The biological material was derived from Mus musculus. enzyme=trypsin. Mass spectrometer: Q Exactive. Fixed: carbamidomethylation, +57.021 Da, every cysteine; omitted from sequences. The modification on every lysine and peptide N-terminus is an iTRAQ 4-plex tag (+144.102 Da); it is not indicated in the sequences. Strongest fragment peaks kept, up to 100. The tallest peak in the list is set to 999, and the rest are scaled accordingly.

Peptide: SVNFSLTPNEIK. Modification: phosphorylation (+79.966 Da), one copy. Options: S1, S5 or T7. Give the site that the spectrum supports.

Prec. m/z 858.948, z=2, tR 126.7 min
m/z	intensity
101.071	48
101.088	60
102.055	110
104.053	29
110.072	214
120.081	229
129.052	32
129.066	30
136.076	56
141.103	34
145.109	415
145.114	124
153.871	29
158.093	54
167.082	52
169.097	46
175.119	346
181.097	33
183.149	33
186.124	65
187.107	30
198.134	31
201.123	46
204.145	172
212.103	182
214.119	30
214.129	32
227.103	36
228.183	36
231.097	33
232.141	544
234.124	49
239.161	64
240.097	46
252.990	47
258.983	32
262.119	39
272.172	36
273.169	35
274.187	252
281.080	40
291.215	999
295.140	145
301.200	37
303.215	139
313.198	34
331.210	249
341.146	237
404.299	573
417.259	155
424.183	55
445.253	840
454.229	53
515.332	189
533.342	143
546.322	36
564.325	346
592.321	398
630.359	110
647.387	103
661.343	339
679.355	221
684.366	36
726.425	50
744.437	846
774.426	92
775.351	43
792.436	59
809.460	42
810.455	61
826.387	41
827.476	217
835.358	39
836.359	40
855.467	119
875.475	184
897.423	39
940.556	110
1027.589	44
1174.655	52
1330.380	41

The modification must be on T7, not on S5, to fit b5 at 679.355 and b6 at 792.436. Fits T7, not S1: b1 at 232.141, b3 at 445.253 and b4 at 592.321. With the modification at T7, the peptide reads SVNFSLT(ph)PNEIK.

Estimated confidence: 99%
Peak labels: {"291.215": "y1", "404.299": "y2", "533.342": "y3", "647.387": "y4", "744.437": "y5", "232.141": "b1", "331.210": "b2", "445.253": "b3", "592.321": "b4", "679.355": "b5", "792.436": "b6", "274.187": "y1-NH3", "515.332": "y3-H2O", "630.359": "y4-NH3", "726.425": "y5-H2O", "827.476": "y6-H3PO4", "940.556": "y7-H3PO4", "1027.589": "y8-H3PO4", "1174.655": "y9-H3PO4", "313.198": "b2-H2O", "661.343": "b5-H2O", "774.426": "b6-H2O", "875.475": "b7-H3PO4", "204.145": "a1", "303.215": "a2", "417.259": "a3", "564.325": "a4", "186.124": "internal VN-CO", "201.123": "internal SL", "212.103": "internal PN", "214.119": "internal VN", "234.124": "internal NF-CO", "262.119": "internal NF", "341.146": "internal PNE", "454.229": "internal PNEI", "102.055": "immonium E", "120.081": "immonium F", "145.109": "cleaved tag"}